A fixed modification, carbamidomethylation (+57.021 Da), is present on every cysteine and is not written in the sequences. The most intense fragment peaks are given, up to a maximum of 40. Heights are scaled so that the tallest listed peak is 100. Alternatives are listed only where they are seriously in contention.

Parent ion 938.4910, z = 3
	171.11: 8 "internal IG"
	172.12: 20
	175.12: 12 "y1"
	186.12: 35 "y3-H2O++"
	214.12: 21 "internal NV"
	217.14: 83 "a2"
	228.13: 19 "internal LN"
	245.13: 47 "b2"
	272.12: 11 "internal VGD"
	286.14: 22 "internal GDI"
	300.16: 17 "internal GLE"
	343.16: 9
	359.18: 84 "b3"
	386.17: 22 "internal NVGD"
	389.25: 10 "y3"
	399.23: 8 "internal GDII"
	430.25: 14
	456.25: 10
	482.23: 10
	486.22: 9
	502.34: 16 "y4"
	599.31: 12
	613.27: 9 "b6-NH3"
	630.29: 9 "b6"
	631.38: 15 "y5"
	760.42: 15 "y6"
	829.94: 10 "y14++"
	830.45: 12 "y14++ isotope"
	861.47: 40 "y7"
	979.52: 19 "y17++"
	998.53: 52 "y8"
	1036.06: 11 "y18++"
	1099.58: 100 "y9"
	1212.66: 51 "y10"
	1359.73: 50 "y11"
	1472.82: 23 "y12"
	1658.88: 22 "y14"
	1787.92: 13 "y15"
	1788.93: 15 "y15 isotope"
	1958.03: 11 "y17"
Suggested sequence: MLNVGDIIGLEGELFITHTEELTLR
Estimated probability: 45%
Other candidates: MLNVGDIIGIEGELFITHTEELTLR (confidence 45%)
The sequence fits with Ile and with Leu.

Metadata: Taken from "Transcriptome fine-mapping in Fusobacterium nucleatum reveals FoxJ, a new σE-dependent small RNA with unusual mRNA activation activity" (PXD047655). Biological source: Fusobacterium nucleatum subsp. nucleatum ATCC 23726. The sample: strain: ATCC 23726; material: cells; genome: NZ_CP028109.1. The proteins were cleaved with trypsin. MS/MS on Orbitrap Fusion, fragmentation by HCD.